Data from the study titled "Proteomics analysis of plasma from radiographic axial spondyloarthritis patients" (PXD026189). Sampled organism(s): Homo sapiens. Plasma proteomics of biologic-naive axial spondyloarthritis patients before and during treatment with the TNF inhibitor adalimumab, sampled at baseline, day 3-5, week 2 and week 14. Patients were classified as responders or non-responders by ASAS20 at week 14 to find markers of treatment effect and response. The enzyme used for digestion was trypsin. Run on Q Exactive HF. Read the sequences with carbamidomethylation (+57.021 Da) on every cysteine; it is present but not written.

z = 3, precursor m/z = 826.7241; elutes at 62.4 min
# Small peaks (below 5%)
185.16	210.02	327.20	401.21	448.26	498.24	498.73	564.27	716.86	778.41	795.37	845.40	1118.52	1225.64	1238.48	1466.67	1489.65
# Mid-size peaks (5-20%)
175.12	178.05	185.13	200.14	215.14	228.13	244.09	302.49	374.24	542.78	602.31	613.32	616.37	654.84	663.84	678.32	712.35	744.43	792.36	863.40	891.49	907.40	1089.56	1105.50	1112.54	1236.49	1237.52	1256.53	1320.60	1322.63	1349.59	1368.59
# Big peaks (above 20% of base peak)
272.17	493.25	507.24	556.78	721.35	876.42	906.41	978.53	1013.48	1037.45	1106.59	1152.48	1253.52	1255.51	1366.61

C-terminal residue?
Arginine (R).

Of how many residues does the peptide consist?
20 residues long.

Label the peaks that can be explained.
175.12 y1, 272.17 y2, 401.21 y3, 564.27 y4, 678.32 y5, 792.36 y6, 906.41 y7, 1037.45 y8, 1152.48 y9, 1253.52 y10, 1366.61 y11, 244.09 b2, 876.42 b7, 1013.48 b8, 507.24 b8^2+, 1112.54 b9, 556.78 b9^2+, 1225.64 b10, 613.32 b10^2+, 663.84 b11^2+, 721.35 b12^2+, 1236.49 y10-NH3, 1349.59 y11-NH3, 498.24 b8-H2O^2+, 498.73 b8-NH3^2+, 654.84 b11-H2O^2+, 712.35 b12-H2O^2+, 215.14 int(TI)

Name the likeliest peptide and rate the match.
* DQTIRFDHVITN[Deamidated]MNNNYEPR, probability 99%

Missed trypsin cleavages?
1 missed, following R5.

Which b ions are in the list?
b2, b7, b8, b9, b10, b11 and b12.

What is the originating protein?
Complement C1q subcomponent subunit B (C1QB, P02746), residues 137 to 156.